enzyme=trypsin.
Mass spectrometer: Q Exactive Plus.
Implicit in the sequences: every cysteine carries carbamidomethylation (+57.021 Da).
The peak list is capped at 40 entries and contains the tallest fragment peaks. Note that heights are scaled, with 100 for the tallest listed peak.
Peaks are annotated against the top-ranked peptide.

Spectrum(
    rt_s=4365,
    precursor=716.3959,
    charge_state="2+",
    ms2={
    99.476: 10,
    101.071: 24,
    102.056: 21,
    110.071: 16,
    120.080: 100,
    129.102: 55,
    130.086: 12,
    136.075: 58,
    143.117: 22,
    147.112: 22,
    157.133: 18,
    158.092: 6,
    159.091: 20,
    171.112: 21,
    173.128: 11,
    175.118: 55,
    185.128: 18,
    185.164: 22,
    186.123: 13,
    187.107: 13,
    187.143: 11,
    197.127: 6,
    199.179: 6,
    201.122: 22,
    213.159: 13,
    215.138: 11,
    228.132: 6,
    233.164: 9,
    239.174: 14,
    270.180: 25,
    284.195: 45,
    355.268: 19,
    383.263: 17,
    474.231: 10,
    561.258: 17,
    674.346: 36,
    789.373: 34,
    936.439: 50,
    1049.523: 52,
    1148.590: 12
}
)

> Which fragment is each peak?
120.080 [Imm-F], 175.118 [y1+], 1049.523 [y9+], 936.439 [y8+], 284.195 [b3+], 674.346 [y6+], 789.373 [y7+], 270.180 [GLV internal], 185.164 [LV-CO internal], 201.122 [IS internal], 143.117 [a2+], 171.112 [b2+], 355.268 [a4+], 383.263 [b4+], 561.258 [y5+], 213.159 [LV internal], 1148.590 [y10+], 173.128 [IS-CO internal], 474.231 [y4+], 158.092 [y1-NH3+]

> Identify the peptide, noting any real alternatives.
IGLVLFDISSPDR
Match confidence: 99%

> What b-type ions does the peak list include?
b2, b3 and b4.